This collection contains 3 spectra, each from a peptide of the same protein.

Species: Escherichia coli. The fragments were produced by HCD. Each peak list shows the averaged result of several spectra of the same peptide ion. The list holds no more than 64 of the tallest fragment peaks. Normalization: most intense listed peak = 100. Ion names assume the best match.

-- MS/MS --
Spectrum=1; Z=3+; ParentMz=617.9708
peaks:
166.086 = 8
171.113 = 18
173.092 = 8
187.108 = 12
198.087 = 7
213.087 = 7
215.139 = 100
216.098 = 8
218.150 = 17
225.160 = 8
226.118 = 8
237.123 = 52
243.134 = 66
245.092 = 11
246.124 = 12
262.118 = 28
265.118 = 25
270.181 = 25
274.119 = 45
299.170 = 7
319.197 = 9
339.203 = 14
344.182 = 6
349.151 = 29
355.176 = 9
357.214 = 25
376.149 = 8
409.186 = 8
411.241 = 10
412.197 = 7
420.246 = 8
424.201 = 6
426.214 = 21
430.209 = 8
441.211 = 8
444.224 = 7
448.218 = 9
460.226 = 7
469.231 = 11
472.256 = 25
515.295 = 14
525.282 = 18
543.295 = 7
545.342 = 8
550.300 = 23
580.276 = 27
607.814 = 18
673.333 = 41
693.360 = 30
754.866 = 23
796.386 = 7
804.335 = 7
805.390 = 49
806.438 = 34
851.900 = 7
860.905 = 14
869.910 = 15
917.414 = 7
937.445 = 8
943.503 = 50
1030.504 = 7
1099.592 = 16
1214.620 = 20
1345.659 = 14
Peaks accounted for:
| m/z | ion |
|---|---|
| 218.150 | y2 |
| 319.197 | y3 |
| 420.246 | y4 |
| 580.276 | y5 |
| 693.360 | y6 |
| 806.438 | y7 |
| 943.503 | y8 |
| 472.256 | y8++ |
| 1099.592 | y10 |
| 550.300 | y10++ |
| 1214.620 | y11 |
| 607.814 | y11++ |
| 1345.659 | y12 |
| 673.333 | y12++ |
| 754.866 | y13++ |
| 805.390 | y14++ |
| 869.910 | y15++ |
| 243.134 | b2 |
| 344.182 | b3 |
| 796.386 | y14-H2O++ |
| 860.905 | y15-H2O++ |
| 215.139 | a2 |
| 173.092 | int. TA |
| 237.123 | int. TY-CO |
| 246.124 | int. IC[+57.0215]-CO |
| 265.118 | int. TY |
| 274.119 | int. IC[+57.0215] |
| 409.186 | int. DGVH |
Likeliest peptide: IETYMDGVHLIC[+57.0215]TTAK, high

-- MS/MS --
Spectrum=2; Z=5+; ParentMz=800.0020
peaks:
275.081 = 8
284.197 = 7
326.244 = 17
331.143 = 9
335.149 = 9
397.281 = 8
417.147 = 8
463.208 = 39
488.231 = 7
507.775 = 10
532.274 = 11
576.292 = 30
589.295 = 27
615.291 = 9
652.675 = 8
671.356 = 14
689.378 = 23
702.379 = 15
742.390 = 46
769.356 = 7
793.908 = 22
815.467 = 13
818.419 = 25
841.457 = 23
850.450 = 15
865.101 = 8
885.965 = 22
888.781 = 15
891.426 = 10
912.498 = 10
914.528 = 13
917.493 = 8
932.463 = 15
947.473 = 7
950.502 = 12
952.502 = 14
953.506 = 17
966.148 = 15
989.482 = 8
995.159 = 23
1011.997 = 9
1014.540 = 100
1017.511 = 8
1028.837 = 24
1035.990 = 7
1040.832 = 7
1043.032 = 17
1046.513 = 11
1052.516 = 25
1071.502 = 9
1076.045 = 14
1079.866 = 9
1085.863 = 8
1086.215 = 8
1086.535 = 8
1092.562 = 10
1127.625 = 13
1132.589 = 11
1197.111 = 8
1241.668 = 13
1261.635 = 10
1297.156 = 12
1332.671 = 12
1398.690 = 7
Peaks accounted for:
| m/z | ion |
|---|---|
| 335.149 | y2 |
| 463.208 | y3 |
| 576.292 | y4 |
| 689.378 | y5 |
| 818.419 | y6 |
| 917.493 | y7 |
| 1014.540 | y8 |
| 507.775 | y8++ |
| 1127.625 | y9 |
| 1241.668 | y10 |
| 947.473 | y15++ |
| 1011.997 | y16++ |
| 1076.045 | y17++ |
| 1132.589 | y18++ |
| 1197.111 | y19++ |
| 1261.635 | y20++ |
| 1297.156 | y21++ |
| 865.101 | y21+++ |
| 888.781 | y22+++ |
| 932.463 | y23+++ |
| 966.148 | y24+++ |
| 995.159 | y25+++ |
| 1028.837 | y26+++ |
| 1052.516 | y27+++ |
| 326.244 | b3 |
| 397.281 | b4 |
| 671.356 | b7 |
| 742.390 | b8 |
| 841.457 | b9 |
| 912.498 | b10 |
| 1332.671 | b14 |
| 1043.032 | b21-H2O++ |
| 275.081 | int. C[+57.0215]GG |
| 284.197 | int. IVA |
| 331.143 | int. VAC[+57.0215] |
Likeliest peptide: IIVAC[+57.0215]GGAVATSTMAAEEIKELC[+57.0215]QNHNIPVELIQC[+57.0215]R, high

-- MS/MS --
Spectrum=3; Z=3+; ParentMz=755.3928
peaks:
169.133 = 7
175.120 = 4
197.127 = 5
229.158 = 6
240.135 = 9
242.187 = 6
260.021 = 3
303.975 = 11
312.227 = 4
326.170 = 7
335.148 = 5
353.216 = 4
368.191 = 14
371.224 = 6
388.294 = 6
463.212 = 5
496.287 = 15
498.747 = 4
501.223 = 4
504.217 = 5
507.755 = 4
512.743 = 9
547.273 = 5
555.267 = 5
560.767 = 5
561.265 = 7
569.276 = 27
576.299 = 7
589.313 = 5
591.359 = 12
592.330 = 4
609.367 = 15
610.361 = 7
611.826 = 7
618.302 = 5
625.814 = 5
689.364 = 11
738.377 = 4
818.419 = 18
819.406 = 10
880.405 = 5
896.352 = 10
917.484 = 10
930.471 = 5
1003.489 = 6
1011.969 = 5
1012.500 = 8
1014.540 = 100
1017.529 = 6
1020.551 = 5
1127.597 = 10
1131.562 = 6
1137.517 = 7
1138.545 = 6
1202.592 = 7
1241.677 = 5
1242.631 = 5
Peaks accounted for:
| m/z | ion |
|---|---|
| 175.120 | y1 |
| 335.148 | y2 |
| 463.212 | y3 |
| 576.299 | y4 |
| 689.364 | y5 |
| 818.419 | y6 |
| 917.484 | y7 |
| 1014.540 | y8 |
| 507.755 | y8++ |
| 1127.597 | y9 |
| 1241.677 | y10 |
| 1011.969 | y16++ |
| 242.187 | b2 |
| 371.224 | b3 |
| 1137.517 | b9 |
| 569.276 | b9++ |
| 625.814 | b10++ |
| 738.377 | y12-NH3++ |
| 1003.489 | y16-NH3++ |
| 353.216 | b3-H2O |
| 560.767 | b9-NH3++ |
| 169.133 | int. PV-CO |
| 197.127 | int. PV |
| 326.170 | int. PVE |
| 561.265 | b9-NH3++ isotope |
Likeliest peptide: IKELC[+57.0215]QNHNIPVELIQC[+57.0215]R, high

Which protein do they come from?
PTS system galactitol-specific EIIB component (gatB, P37188).

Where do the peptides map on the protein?
IIVACGGAVATSTMAAEEIKELCQNHNIPVELIQCR (5-40), IKELCQNHNIPVELIQCR (23-40), IETYMDGVHLICTTAK (44-59).

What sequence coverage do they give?
Covered residues: 52/94 (55%).